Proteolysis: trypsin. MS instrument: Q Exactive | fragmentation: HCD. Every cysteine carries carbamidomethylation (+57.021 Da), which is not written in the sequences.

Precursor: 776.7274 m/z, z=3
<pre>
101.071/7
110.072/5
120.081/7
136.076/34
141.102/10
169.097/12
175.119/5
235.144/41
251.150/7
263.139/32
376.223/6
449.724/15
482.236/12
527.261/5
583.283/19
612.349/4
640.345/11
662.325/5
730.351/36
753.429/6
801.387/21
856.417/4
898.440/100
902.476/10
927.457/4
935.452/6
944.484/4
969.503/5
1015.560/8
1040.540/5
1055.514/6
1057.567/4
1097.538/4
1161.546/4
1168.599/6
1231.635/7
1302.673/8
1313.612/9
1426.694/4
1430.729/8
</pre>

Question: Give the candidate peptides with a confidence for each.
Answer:
1. VYLFELHITDAQPAFTGSYR (99%)

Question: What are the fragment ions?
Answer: 175.119 [y1 +R], 482.236 [y4 +GSY], 583.283 [y5 +T], 730.351 [y6 +F], 801.387 [y7 +A], 898.440 [y8 +P], 449.724 [y8^2], 1097.538 [y10 +AQ], 1313.612 [y12 +TD], 1426.694 [y13 +I], 263.139 [b2 +VY], 376.223 [b3 +L], 902.476 [b7], 1015.560 [b8 +I], 1231.635 [b10 +TD], 1302.673 [b11 +A], 1430.729 [b12 +Q], 235.144 [a2], 141.102 [int PA-CO], 169.097 [int PA], 251.150 [int LH], 527.261 [int FELH], 101.071 [imm(Q)], 110.072 [imm(H)], 120.081 [imm(F)], 136.076 [imm(Y)]

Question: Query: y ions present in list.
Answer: y1, y4, y5, y6, y7, y8, y10, y12 and y13.

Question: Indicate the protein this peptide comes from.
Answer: Myosin-binding protein C, cardiac-type (MYBPC3, Q14896), residues 219 to 238.